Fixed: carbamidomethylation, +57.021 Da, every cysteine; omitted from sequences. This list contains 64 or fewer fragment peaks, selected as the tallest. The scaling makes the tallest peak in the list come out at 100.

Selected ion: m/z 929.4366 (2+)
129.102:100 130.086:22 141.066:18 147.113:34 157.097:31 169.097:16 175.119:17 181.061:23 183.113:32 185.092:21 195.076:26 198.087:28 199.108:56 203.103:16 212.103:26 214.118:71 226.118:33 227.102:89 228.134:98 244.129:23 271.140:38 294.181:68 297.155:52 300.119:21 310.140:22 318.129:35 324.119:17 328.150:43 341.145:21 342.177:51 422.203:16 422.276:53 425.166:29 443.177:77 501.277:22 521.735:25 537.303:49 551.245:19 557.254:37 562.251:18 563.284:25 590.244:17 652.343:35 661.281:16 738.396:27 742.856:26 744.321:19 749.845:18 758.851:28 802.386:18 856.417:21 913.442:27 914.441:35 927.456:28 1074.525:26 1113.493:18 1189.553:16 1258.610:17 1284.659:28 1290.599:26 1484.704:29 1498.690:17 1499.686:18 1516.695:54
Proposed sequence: AGVNPETDFATW(+31.99)DKFK 90%
Modifications: dioxidation on W12; Chemical formula: C84H120N20O28; Calculated monoisotopic mass: 1856.8581 Da; Precursor error: +0.3 ppm; Explained intensity: 48%; Protein match: Extracellular solute-binding protein family 1 (Cthe_1020, A3DE73); Residues: 177-192; Protein's organism: Acetivibrio thermocellus; Order taken from the database: A1-V3, P5-E6, T11-W12
Identified fragments:
129.102 100 y1-H2O
130.086 22 y1-NH3
141.066 18 none
147.113 34 y1
157.097 31 none
169.097 16 none
175.119 17 none
181.061 23 none
183.113 32 none
185.092 21 none
195.076 26 none
198.087 28 none
199.108 56 none
203.103 16 none
212.103 26 none
214.118 71 none
226.118 33 none
227.102 89 none
228.134 98 b3
244.129 23 none
271.140 38 internal GVN
294.181 68 y2
297.155 52 none
300.119 21 none
310.140 22 internal PET-H2O
318.129 35 none
324.119 17 none
328.150 43 internal PET
341.145 21 internal NPE
342.177 51 b4
422.203 16 b5-NH3
422.276 53 y3
425.166 29 none
443.177 77 internal PETD
501.277 22 none
521.735 25 none
537.303 49 y4
551.245 19 b6-NH3
557.254 37 none
562.251 18 none
563.284 25 none
590.244 17 internal PETDF
652.343 35 none
661.281 16 internal PETDFA
738.396 27 none
742.856 26 none
744.321 19 none
749.845 18 y12-H2O²⁺
758.851 28 y12²⁺
802.386 18 none
856.417 21 y6
913.442 27 none
914.441 35 none
927.456 28 y7
1074.525 26 y8
1113.493 18 none
1189.553 16 y9
1258.610 17 none
1284.659 28 none
1290.599 26 y10
1484.704 29 none
1498.690 17 y12-H2O
1499.686 18 y12-H2O iso1
1516.695 54 y12

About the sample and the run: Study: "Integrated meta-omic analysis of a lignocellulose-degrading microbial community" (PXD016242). Conditions of this sample: organism: SEM1b microbial consortium (Ruminiclostridium thermocellum, Coprothermobacter proteolyticus, Methanothermobacter thermautotrophicus and others); material: cells from culture; medium: spruce cellulose medium; time: 13 h. Proteins were digested with trypsin. The fragmentation method was HCD, and the measurements were made on Q Exactive.